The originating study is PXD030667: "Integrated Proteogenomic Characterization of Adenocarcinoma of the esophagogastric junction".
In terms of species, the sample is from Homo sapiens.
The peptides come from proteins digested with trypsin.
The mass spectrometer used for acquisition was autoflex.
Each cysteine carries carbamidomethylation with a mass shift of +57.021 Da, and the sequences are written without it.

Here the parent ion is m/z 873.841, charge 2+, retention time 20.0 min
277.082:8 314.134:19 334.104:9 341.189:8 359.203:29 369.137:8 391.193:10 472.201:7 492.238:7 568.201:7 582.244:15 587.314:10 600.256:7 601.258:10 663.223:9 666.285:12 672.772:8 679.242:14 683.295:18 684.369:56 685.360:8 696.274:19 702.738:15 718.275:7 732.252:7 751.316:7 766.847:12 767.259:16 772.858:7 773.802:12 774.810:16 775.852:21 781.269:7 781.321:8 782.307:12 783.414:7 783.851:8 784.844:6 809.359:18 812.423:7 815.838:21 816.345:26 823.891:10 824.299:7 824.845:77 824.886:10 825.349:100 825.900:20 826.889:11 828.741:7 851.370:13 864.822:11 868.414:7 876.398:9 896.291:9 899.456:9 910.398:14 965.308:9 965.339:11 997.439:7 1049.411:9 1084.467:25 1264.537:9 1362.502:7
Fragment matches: 359.203 (y3 +SPR); 587.314 (y5 +VE); 684.369 (y6 +P); 851.370 (y7 +S[+79.9663]); 1362.502 (y11); 314.134 (b3 +SPE); 472.201 (b5 +AS); 600.256 (b6 +Q); 781.269 (b7 +T[+79.9663]); 896.291 (b8 +D); 341.189 (y3-H2O); 868.414 (y8-H3PO4); 1049.411 (y9-H3PO4); 1264.537 (y11-H3PO4); 781.321 (y14-H3PO4^2); 582.244 (b6-H2O); 683.295 (b7-H3PO4); 965.339 (b9-H3PO4); 824.845 (precursor-H3PO4^2); 864.822 (precursor-H2O^2); 825.349 (precursor-H3PO4^2 iso1)
Best candidate: SPEASQT[+79.9663]DS[+79.9663]PVESPR
Est. probability: 0.95
Chemical formula: C64H105N19O34P2 | Intensity explained: 47% | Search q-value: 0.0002 | Protein match: Tight junction protein ZO-3 (TJP3, O95049) | Order not fixed by the main ion series: S1-E3, V11-E12, S13-R15